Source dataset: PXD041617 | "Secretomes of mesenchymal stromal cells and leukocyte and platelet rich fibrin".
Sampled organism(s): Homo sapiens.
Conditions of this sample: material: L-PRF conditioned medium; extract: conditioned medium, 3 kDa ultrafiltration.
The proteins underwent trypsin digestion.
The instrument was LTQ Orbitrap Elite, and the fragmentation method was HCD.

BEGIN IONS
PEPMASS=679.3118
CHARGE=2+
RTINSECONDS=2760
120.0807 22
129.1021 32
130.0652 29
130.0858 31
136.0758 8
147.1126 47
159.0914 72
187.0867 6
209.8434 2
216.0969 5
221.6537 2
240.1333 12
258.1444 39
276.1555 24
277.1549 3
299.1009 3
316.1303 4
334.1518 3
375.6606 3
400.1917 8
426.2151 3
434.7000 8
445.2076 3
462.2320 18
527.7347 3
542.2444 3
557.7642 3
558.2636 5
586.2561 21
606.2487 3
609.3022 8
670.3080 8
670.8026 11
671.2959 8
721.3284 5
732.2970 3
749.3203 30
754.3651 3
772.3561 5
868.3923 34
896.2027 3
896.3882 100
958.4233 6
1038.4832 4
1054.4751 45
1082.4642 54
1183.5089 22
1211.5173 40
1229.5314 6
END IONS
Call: NERGEYFWEK
Confidence in the match: secure, 99%
Could also be: none found
Formula: C62H84N16O19; Calculated monoisotopic mass: 1356.6099 Da; Cleavages seen: 7 of 9; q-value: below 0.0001; Source protein: von Willebrand factor (VWF, P04275); Residues: 2679-2688; Organism: Homo sapiens; Observed mass: 1356.609 Da; Order not fixed by the main ion series: N1-E2, G4-E5
Fragment matches: y1 +K = 147.1126, y2 +E = 276.1555, y3 +W = 462.2320, y4 +F = 609.3022, y5 +Y = 772.3561, y7 +GE = 958.4233, y8++ +R = 557.7642, b3 +NER = 400.1917, b5 +GE = 586.2561, b6 +Y = 749.3203, b7 +F = 896.3882, b8 +W = 1082.4642, b9 +E = 1211.5173, b9++ = 606.2487, y1-H2O = 129.1021, y1-NH3 = 130.0858, y2-H2O = 258.1444, y3-NH3 = 445.2076, y5-H2O = 754.3651, b6-NH3 = 732.2970, a2 = 216.0969, a5 = 558.2636, a6 = 721.3284, a7 = 868.3923, a8 = 1054.4751, a9 = 1183.5089, p-H2O++ = 670.3080, p-NH3++ = 670.8026, int. WE = 316.1303, int. FW = 334.1518, immonium F = 120.0807, immonium Y = 136.0758, immonium W = 159.0914